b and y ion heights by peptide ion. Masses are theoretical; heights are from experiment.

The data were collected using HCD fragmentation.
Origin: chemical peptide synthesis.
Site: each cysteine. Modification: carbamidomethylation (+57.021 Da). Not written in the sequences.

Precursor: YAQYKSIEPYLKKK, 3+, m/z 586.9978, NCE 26
147.113	88	y1
235.108	345	b2
258.697	8	y4²⁺
275.208	69	y2
340.229	5	y5²⁺
363.166	173	b3
371.182	13	b6²⁺
388.755	999	y6²⁺
403.303	60	y3
427.724	18	b7²⁺
453.276	51	y7²⁺
492.245	143	b8²⁺
509.818	11	y8²⁺
516.387	117	y4
526.230	54	b4
540.772	62	b9²⁺
553.334	54	y9²⁺
617.382	109	y10²⁺
654.325	24	b5
678.845	6	b11²⁺
679.450	74	y5
698.914	254	y11²⁺
741.357	59	b6
762.943	396	y12²⁺
776.503	480	y6
798.461	287	y13²⁺
806.940	69	b13²⁺
854.441	62	b7
905.545	46	y7
983.483	191	b8
1018.630	9	y8
1105.662	35	y9
1233.757	8	y10
1243.599	10	b10
1356.683	8	b11
1396.820	3	y11

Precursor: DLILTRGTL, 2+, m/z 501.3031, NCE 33
132.102	83	y1
229.118	918	b2
233.150	16	y2
290.171	6	y3
330.706	16	y6²⁺
342.202	191	b3
387.248	42	y7²⁺
443.790	3	y8²⁺
446.272	64	y4
455.286	9	b4
547.320	530	y5
556.334	2	b5
660.404	999	y6
712.435	14	b6
769.457	9	b7
773.488	459	y7
870.504	17	b8

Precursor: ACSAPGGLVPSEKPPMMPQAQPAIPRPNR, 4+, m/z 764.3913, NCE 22
232.075	159	b2
319.107	69	b3
390.144	123	b4
600.984	53	y16³⁺
672.878	16	y12²⁺
714.324	14	b8
748.058	243	y20³⁺
781.080	64	y21³⁺
813.392	78	b9
837.782	49	y23³⁺
856.789	23	y24³⁺
889.140	999	y25³⁺
890.450	138	b26³⁺
900.972	54	y16²⁺
912.819	112	y26³⁺
941.830	382	y27³⁺
1121.583	98	y20²⁺
1254.615	18	b13

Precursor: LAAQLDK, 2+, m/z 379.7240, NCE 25
147.113	43	y1
185.128	315	b2
252.145	2	y4²⁺
256.166	16	b3
262.140	102	y2
287.663	18	y5²⁺
323.182	13	y6²⁺
375.224	163	y3
384.224	37	b4
497.308	3	b5
503.282	83	y4
574.320	999	y5
612.335	2	b6
645.357	928	y6

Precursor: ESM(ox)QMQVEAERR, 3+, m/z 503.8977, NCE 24
166.114	50	y2²⁺
175.119	17	y1
217.082	26	b2
266.154	58	y4²⁺
330.675	124	y5²⁺
331.220	23	y2
380.209	250	y6²⁺
444.238	621	y7²⁺
509.759	962	y8²⁺
573.788	999	y9²⁺
647.306	233	y10²⁺
660.342	5	y5
690.822	64	y11²⁺

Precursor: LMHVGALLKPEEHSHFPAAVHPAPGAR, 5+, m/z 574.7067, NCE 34
175.119	91	y1
200.619	83	y4²⁺
245.132	33	b2
284.664	209	y6²⁺
303.178	28	y3
348.530	21	y11³⁺
353.193	159	y7²⁺
382.191	287	b3
397.552	5	y12³⁺
400.230	578	y4
402.727	11	y8²⁺
438.246	23	y9²⁺
443.239	17	y13³⁺
471.267	120	y5
473.764	27	y10²⁺
481.259	61	b4
485.931	4	b13³⁺
517.936	12	y15³⁺
522.291	233	y11²⁺
538.281	30	b5
560.628	19	b15³⁺
560.950	32	y16³⁺
568.320	999	y6
595.342	9	b11²⁺
595.825	57	y12²⁺
603.964	9	y17³⁺
609.318	126	b6
609.651	17	b16³⁺
636.315	115	y18³⁺
659.863	12	b12²⁺
664.355	17	y13²⁺
665.680	22	b18³⁺
679.013	20	y19³⁺
689.359	17	b19³⁺
705.379	116	y7
707.871	16	y14²⁺
722.402	101	b7
728.392	5	b13²⁺
771.909	9	b14²⁺
776.400	13	y15²⁺
797.089	9	y23³⁺
804.448	21	y8
835.486	39	b8
840.438	12	b15²⁺
840.921	17	y16²⁺
875.485	14	y9
913.972	15	b16²⁺
946.522	12	y10
953.969	28	y18²⁺
962.499	8	b17²⁺
963.581	8	b9
1033.536	9	b19²⁺
1043.574	59	y11
1083.070	6	b20²⁺
1190.643	10	y12

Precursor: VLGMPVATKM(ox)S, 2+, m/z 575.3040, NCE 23
106.050	2	y1
213.160	204	b2
253.085	35	y2
270.181	471	b3
375.197	174	y7²⁺
381.180	44	y3
401.222	192	b4
440.717	28	y8²⁺
449.265	1	b9²⁺
469.228	20	y9²⁺
482.228	47	y4
498.274	11	b5
522.783	14	b10²⁺
525.770	53	y10²⁺
553.265	76	y5
597.343	21	b6
652.333	22	y6
668.380	11	b7
749.386	999	y7
769.428	9	b8
880.427	24	y8
897.523	25	b9
937.448	295	y9
1050.532	18	y10

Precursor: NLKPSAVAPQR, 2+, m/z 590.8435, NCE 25
175.119	8	y1
228.134	148	b2
321.190	5	y6²⁺
356.229	61	b3
400.230	20	y3
413.233	18	y8²⁺
453.282	9	b4
471.267	24	y4
477.280	258	y9²⁺
533.822	14	y10²⁺
570.336	21	y5
611.351	7	b6
641.373	12	y6
710.420	10	b7
728.405	20	y7
781.457	12	b8
825.458	999	y8
953.553	47	y9
1006.568	3	b10